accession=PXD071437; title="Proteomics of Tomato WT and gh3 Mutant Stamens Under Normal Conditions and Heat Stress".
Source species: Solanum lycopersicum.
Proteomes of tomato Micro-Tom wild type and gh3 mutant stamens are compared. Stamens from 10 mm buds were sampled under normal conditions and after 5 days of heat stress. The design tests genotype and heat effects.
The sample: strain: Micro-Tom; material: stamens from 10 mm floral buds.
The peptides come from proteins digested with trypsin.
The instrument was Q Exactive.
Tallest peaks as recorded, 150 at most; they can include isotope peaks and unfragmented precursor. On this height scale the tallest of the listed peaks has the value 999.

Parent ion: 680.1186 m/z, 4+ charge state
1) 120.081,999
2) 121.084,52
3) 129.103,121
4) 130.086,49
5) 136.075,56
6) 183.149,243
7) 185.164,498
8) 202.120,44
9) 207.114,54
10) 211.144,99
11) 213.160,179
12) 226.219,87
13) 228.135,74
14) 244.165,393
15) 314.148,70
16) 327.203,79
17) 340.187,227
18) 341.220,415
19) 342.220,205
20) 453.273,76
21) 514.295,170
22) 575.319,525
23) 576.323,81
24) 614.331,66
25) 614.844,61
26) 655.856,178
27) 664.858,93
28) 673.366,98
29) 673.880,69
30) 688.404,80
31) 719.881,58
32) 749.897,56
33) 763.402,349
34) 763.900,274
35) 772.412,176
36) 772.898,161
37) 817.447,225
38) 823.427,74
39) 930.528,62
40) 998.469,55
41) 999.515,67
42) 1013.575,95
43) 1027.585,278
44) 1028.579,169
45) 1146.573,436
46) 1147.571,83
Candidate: LNVLHWHIVDTQSFPLEIPSFPK
Confidence: 99%
Modifications: none
Calculated mass: 2716.4377 Da
Error: +2.8 ppm
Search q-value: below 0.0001
Measured neutral mass: 2716.445 Da
Residues the ladder does not order: L1-N2, L4-I8, V9-D10, Q12-S13, P19-F21, P22-K23
Interpreted peaks: {"120.081": "imm(F)", "121.084": "imm(F) 13C", "129.103": "y1-H2O", "130.086": "y1-NH3", "183.149": "int. PL-CO", "185.164": "int. VL-CO", "211.144": "int. PL", "213.160": "int. VL", "228.135": "b2", "244.165": "y2", "327.203": "b3", "340.187": "int. PLE", "453.273": "int. PLEI", "514.295": "y9++", "575.319": "y5", "576.323": "y5 13C", "614.331": "b10++", "655.856": "b11-H2O++", "664.858": "b11++", "688.404": "y6", "719.881": "b12-H2O++", "763.402": "b13-H2O++", "763.900": "b13-H2O++ 13C", "772.412": "b13++", "817.447": "y7", "930.528": "y8", "1013.575": "b8", "1027.585": "y9"}